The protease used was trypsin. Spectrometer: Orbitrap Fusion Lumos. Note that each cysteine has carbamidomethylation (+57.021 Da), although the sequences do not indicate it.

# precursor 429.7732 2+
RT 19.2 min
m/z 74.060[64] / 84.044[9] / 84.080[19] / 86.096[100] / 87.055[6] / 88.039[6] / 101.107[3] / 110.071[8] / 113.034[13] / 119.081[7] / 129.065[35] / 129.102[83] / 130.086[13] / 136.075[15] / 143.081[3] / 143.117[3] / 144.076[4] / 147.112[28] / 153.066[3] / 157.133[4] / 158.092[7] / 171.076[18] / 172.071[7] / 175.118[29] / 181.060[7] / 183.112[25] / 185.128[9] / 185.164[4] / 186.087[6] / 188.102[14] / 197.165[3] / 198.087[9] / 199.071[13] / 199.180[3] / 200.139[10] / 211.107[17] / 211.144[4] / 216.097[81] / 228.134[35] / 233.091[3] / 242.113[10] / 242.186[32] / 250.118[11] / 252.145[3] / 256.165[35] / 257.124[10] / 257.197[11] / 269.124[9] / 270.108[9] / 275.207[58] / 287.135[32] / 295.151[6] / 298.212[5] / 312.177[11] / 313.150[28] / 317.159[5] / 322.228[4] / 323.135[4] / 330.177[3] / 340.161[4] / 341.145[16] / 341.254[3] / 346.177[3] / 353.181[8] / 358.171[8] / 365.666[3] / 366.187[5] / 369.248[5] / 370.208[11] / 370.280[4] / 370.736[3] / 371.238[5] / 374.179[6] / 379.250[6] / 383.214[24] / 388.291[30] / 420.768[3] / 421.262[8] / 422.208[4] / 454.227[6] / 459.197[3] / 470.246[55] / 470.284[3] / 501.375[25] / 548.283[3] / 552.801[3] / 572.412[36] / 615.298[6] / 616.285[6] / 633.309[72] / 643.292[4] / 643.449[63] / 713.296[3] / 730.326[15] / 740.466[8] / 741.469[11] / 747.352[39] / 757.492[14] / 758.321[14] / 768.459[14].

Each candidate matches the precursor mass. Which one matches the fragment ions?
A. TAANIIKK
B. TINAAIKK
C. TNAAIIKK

Choice C (TNAAIIKK).

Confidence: 99%
Ion assignments: 74.060 a1 | 84.080 imm(K-NH3) | 86.096 imm(L/I) | 87.055 imm(N) | 101.107 imm(K) | 129.102 y1-H2O | 130.086 y1-NH3 | 143.081 internal AA | 147.112 y1 | 157.133 internal AI-CO | 158.092 internal NA-CO | 185.128 internal AI | 186.087 internal NA | 188.102 a2 | 198.087 b2-H2O | 199.071 b2-NH3 | 216.097 b2 | 242.186 internal IK | 256.165 internal AAI | 257.124 internal NAA | 257.197 y2-H2O | 269.124 b3-H2O | 270.108 b3-NH3 | 275.207 y2 | 287.135 b3 | 298.212 internal AII | 322.228 y6^2+ | 330.177 a4 | 340.161 b4-H2O | 341.145 b4-NH3 | 358.171 b4 | 369.248 internal AAII | 370.208 internal NAAI | 370.280 y3-H2O | 370.736 y7-NH3^2+ | 379.250 y7^2+ | 388.291 y3 | 420.768 prec-H2O^2+ | 421.262 prec-NH3^2+ | 454.227 b5-NH3 | 501.375 y4 | 572.412 y5 | 643.449 y6 | 740.466 y7-NH3 | 757.492 y7
Likely also present: LNYSAHR/2 at m/z 430.72, with 175.118 y1 | 228.134 b2 | 312.177 y2 | 383.214 y3 | 470.246 y4 | 633.309 y5 | 747.352 y6